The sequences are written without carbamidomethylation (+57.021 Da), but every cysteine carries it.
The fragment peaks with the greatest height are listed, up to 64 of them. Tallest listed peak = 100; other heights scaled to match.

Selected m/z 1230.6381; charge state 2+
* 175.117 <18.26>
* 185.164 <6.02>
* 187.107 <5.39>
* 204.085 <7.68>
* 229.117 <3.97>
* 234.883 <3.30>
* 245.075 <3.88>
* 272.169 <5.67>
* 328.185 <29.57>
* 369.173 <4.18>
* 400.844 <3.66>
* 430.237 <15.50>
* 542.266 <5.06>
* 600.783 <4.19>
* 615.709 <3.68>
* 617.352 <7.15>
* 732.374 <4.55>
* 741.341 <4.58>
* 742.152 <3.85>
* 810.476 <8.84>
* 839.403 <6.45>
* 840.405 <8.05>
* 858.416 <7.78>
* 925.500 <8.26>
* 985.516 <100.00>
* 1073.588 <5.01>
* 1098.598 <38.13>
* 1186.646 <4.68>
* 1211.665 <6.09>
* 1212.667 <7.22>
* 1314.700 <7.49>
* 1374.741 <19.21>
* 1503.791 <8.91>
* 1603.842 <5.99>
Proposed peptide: VLDVTDNTVEYILPGVDELEVK
Assignment confidence: 90%
Chemical formula: C110H178N24O39
Calculated mass: 2459.2683 Da
Matched intensity: 63%
Cleavages seen: 8 of 21
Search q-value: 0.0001
Source protein: Perilipin (TRIADDRAFT_54291, B3RRM2)
Protein positions: 128-149
Neutral mass: 2459.262 Da
Stretches of unproven order: V1-D3, V4-T8, Y11-I12, P14-V16, E18-K22
Peak assignments: [(985.52, "y9"), (1098.60, "y10"), (328.19, "b3"), (1374.74, "y12"), (1503.79, "y13"), (840.41, "b8-H2O"), (858.42, "b8"), (617.35, "y5"), (185.16, "a2"), (732.37, "y6"), (369.17, "internal PGVD"), (229.12, "internal LD"), (245.08, "internal DE")]

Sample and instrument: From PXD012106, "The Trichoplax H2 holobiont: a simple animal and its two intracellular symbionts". The sample originates from Trichoplax sp. H2. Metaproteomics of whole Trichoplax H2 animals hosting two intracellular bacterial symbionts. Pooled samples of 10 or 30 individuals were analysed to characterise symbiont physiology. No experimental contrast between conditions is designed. Sample conditions: material: whole animals. Digestion protease: trypsin. The fragmentation method was HCD, and the measurements were made on Q Exactive.